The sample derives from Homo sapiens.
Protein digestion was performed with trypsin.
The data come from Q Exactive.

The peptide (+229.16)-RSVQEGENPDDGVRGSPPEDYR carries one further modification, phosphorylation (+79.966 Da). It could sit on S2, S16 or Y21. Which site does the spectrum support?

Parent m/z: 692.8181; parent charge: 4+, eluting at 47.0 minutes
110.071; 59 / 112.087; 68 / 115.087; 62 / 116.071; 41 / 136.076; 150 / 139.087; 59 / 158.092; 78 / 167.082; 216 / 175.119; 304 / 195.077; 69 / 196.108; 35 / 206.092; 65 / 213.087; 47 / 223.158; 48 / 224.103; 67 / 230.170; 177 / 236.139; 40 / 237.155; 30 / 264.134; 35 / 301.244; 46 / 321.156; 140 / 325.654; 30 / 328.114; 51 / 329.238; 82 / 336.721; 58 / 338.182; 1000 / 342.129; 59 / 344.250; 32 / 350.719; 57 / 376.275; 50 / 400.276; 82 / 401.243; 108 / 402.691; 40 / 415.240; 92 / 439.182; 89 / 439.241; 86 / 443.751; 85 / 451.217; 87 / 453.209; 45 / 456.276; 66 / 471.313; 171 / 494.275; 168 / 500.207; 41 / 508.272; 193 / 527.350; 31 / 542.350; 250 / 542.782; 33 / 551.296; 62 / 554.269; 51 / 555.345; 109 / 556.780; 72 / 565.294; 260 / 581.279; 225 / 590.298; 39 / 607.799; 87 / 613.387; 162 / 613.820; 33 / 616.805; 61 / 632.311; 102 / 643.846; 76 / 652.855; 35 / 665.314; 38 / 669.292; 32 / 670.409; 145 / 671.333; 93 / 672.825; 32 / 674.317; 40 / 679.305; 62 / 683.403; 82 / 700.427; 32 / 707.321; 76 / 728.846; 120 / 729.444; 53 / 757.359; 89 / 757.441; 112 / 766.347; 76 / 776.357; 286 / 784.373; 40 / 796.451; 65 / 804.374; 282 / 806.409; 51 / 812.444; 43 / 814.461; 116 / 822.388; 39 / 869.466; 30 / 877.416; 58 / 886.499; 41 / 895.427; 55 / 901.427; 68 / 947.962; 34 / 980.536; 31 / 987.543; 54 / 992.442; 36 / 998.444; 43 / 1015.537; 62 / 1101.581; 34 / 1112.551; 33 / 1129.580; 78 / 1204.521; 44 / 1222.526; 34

y2 at 338.182, y5 at 679.305 and y6 at 776.357 can be explained by S16 but not by Y21. The observation of b7^2+ at 508.272, b8^2+ at 565.294 and b11^2+ at 728.846 is consistent with S16 and inconsistent with S2. It sits on S16: (+229.16)-RSVQEGENPDDGVRGS(+79.97)PPEDYR.

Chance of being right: 99%
Assigned peaks:
| m/z | ion |
|---|---|
| 112.09 | Imm-R-NH3 |
| 136.08 | Imm-Y |
| 158.09 | y1-NH3 |
| 175.12 | y1 |
| 213.09 | PD internal |
| 230.17 | tag ion |
| 237.16 | b2^2+ |
| 321.16 | y2-NH3 |
| 328.11 | PDD internal |
| 338.18 | y2 |
| 342.13 | PED internal |
| 350.72 | b4^2+ |
| 415.24 | b5^2+ |
| 439.18 | PPED internal |
| 443.75 | b6^2+ |
| 453.21 | y3 |
| 456.28 | b2-NH3 |
| 508.27 | b7^2+ |
| 555.35 | b3-NH3 |
| 556.78 | b8-NH3^2+ |
| 565.29 | b8^2+ |
| 590.30 | b14^3+ |
| 607.80 | y11-H3PO4^2+ |
| 613.82 | b9^2+ |
| 665.31 | y12-H3PO4^2+ |
| 671.33 | b10^2+ |
| 679.31 | y5 |
| 683.40 | b4-NH3 |
| 700.43 | b4 |
| 728.85 | b11^2+ |
| 757.36 | b12^2+ |
| 776.36 | y6 |
| 812.44 | b5-NH3 |
| 869.47 | b6-NH3 |
| 886.50 | b6 |
| 947.96 | b16-H3PO4^2+ |
| 987.54 | a7 |
| 1015.54 | b7 |
| 1101.58 | a8 |
| 1112.55 | b8-NH3 |
| 1129.58 | b8 |